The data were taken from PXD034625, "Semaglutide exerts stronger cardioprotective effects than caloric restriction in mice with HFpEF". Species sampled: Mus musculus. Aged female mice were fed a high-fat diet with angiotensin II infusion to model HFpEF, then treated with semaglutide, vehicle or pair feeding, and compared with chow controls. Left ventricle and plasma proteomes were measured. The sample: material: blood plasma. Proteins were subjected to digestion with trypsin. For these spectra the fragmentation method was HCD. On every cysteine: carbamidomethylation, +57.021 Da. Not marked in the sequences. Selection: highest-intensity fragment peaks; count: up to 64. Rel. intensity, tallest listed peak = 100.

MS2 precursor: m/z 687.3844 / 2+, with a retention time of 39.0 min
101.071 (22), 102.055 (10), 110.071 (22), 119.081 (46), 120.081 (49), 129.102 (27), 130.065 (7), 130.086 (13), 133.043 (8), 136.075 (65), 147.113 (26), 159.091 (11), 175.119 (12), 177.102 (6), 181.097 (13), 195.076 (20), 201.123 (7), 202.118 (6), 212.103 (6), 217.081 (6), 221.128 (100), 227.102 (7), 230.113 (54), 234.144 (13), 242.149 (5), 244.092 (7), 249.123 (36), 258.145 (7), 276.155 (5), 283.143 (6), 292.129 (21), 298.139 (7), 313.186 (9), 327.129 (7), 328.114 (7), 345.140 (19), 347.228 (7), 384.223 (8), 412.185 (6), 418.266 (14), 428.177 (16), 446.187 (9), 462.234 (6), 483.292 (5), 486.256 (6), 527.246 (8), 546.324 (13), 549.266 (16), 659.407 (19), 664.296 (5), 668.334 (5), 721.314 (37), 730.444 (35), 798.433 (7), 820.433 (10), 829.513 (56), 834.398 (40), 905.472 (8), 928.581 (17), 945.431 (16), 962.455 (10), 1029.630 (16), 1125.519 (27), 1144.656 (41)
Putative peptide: TQDTVVALQALSK
Probability: 0.99
Error: -1.4 ppm; Explained intensity: 40%; Protein match: Pregnancy zone protein (Pzp, Q61838); Protein's organism: Mus musculus; Termini: one end was not made by the enzyme; Order not fixed by the main ion series: T1-Q2
Peak annotations:
101.071 → Imm-Q
129.102 → y1-18
130.086 → y1-17
147.113 → y1
202.118 → a2
212.103 → b2-18
230.113 → b2
234.144 → y2
313.186 → int(ALQ)
327.129 → b3-18
328.114 → b3-17
345.140 → b3
347.228 → y3
384.223 → int(ALQA)
418.266 → y4
428.177 → b4-18
446.187 → b4
527.246 → b5-18
546.324 → y5
659.407 → y6
730.444 → y7
829.513 → y8
928.581 → y9
1029.630 → y10
1144.656 → y11